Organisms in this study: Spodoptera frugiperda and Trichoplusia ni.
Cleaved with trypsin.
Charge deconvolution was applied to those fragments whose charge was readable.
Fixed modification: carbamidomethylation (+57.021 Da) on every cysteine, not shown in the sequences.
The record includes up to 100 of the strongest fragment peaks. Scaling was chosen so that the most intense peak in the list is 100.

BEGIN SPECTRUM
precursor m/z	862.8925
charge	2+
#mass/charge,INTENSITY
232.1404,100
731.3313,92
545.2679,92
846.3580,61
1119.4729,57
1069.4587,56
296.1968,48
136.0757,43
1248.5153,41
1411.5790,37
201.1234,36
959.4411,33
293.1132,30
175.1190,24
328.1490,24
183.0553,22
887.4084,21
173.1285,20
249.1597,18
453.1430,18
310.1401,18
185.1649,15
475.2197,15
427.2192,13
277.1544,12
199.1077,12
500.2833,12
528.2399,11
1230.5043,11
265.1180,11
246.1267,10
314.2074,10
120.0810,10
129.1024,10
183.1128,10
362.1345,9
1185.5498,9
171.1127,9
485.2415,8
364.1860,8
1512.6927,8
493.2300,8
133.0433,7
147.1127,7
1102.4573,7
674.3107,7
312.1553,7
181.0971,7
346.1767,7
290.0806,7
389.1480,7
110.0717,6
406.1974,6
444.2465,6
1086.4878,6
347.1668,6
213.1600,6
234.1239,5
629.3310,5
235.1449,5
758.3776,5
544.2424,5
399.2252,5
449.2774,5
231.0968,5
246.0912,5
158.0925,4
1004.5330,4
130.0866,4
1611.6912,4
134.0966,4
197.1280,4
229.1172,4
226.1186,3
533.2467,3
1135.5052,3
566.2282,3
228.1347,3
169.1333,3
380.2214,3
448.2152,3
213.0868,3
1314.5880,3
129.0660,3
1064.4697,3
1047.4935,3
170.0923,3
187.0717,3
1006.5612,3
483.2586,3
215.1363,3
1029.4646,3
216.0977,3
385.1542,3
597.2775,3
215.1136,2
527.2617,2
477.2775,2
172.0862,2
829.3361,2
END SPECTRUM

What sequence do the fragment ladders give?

In neutral form, the 2+ precursor at m/z 862.8925 has a mass of 1723.770 Da.

y series, read from the C-terminus, starting from water plus a proton (19.018):
y1 175.1190: +156.1012 = R
y2 232.1404: +57.0214 = G
y3 347.1668: +115.0264 = D
y4 448.2152: +101.0484 = T
y5 545.2679: +97.0527 = P
y6 674.3107: +129.0428 = E
y7 731.3313: +57.0206 = G
y8 846.3580: +115.0267 = D
y9 959.4411: +113.0831 = L/I
y10 1119.4729: +160.0318 = C(+57.02)
y11 1248.5153: +129.0424 = E
y12 1411.5790: +163.0637 = Y
y14 1611.6912: +200.1122 = tentatively L/I + S, or T + V, order unknown
Whole peptide (MH+) minus the last y ion: 113.09 = L/I

For the b series, read from the N-terminus and start from a proton (1.007):
b2 201.1234: +200.1161 = tentatively L/I + S, or T + V, order unknown
b3 314.2074: +113.0840 = L/I

Across the two ladders, b 201.1234 to the complement of y 1611.6912: 87.03 = S

Matched peptide: ISIYECIDGEPTDGR. Calculated mass: 1723.772 Da. Note that the steps do not separate L from I.

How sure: 99%
Assignments: 133.0433 -> Imm-C(cam) | 136.0757 -> Imm-Y | 158.0925 -> y1-NH3 | 171.1127 -> PT-CO internal | 173.1285 -> a2 | 175.1190 -> y1 | 181.0971 -> PT-H2O internal | 183.1128 -> b2-H2O | 187.0717 -> GE internal | 199.1077 -> PT internal | 201.1234 -> b2 | 215.1136 -> y2-NH3 | 229.1172 -> ID internal | 232.1404 -> y2 | 249.1597 -> IY-CO internal | 265.1180 -> YE-CO internal | 277.1544 -> IY internal | 290.0806 -> EC internal | 293.1132 -> YE internal | 296.1968 -> b3-H2O | 310.1401 -> EPT-H2O internal | 314.2074 -> b3 | 328.1490 -> EPT internal | 346.1767 -> SIY-H2O internal | 347.1668 -> y3 | 364.1860 -> SIY internal | 389.1480 -> CID internal | 406.1974 -> IYE internal | 448.2152 -> y4 | 453.1430 -> YEC internal | 493.2300 -> SIYE internal | 527.2617 -> y5-H2O | 528.2399 -> y5-NH3 | 545.2679 -> y5 | 566.2282 -> IYEC internal | 674.3107 -> y6 | 731.3313 -> y7 | 829.3361 -> y8-NH3 | 846.3580 -> y8 | 959.4411 -> y9 | 1119.4729 -> y10 | 1230.5043 -> y11-H2O | 1248.5153 -> y11 | 1411.5790 -> y12 | 1611.6912 -> y14